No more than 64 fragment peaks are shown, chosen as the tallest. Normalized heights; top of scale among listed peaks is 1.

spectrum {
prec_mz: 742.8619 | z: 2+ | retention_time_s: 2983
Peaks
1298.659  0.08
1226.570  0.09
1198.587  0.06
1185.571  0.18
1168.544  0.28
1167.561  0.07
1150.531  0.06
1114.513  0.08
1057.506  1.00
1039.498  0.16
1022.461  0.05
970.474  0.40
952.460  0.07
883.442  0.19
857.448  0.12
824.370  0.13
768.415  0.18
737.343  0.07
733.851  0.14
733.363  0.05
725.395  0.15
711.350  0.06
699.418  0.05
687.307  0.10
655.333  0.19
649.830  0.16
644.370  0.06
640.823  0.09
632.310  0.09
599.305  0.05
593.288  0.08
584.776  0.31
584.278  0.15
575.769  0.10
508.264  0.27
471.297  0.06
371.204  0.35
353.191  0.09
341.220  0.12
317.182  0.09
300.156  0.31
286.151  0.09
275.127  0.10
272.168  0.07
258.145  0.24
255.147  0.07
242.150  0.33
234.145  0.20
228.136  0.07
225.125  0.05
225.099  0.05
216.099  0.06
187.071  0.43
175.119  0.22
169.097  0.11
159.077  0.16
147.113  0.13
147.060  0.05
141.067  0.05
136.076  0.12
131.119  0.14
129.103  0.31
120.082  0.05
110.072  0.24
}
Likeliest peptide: GELQSSDLFHHSK
Confidence: 0.99
Monoisotopic mass: 1483.7056 Da | Cleavages seen: 11 of 12 | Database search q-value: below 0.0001 | Source protein: Procollagen-lysine,2-oxoglutarate 5-dioxygenase 1 (PLOD1, Q02809) | Organism: Homo sapiens | Neutral mass: 1483.709 Da | Order not shown by the fragments: G1-E2
Fragment ions: imm. H 110.072, imm. F 120.082, y1-H2O 129.103, y1 147.113, a2 159.077, b2 187.071, int QS 216.099, int HS 225.099, y2 234.145, int LQ 242.150, int HH 275.127, b3 300.156, y3-H2O 353.191, y3 371.204, y4 508.264, y10-NH3^2 584.776, y10^2 593.288, y11-H2O^2 640.823, y11^2 649.830, y5 655.333, p-H2O^2 733.851, y6 768.415, y7 883.442, y8-H2O 952.460, y8 970.474, y9-H2O 1039.498, y9 1057.506, b10 1114.513, y10-H2O 1167.561, y10-NH3 1168.544, y10 1185.571, y11 1298.659

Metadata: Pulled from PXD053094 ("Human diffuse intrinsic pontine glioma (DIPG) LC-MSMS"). Sample: Homo sapiens. The sample: material: anti-Flag immunoprecipitate from whole-cell lysate; extract: Flag affinity pull-down, SDS-PAGE gel bands. Protease: trypsin. The instrument in this experiment was Q Exactive HF; ions were fragmented by HCD.